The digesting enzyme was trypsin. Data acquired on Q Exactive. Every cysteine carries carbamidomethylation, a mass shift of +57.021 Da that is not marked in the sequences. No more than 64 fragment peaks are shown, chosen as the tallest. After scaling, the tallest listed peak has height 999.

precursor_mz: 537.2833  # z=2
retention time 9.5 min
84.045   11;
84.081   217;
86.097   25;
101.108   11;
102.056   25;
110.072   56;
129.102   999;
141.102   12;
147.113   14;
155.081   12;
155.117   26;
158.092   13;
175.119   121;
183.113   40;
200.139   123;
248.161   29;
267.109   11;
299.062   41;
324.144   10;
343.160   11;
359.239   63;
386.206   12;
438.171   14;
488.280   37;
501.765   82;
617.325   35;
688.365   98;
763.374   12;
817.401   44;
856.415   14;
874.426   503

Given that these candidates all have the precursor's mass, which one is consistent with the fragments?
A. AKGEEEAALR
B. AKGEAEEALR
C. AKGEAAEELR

AKGEAEEALR, labeled B.

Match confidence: almost certain
Peak assignments: 84.05: Imm-E-H2O, 84.08: Imm-K-NH3, 86.10: Imm-L/I, 101.11: Imm-K, 102.06: Imm-E, 158.09: y1-NH3, 175.12: y1, 183.11: b2-NH3, 200.14: b2, 359.24: y3, 386.21: b4, 488.28: y4, 501.77: y9^2, 617.33: y5, 688.37: y6, 817.40: y7, 856.42: y8-H2O, 874.43: y8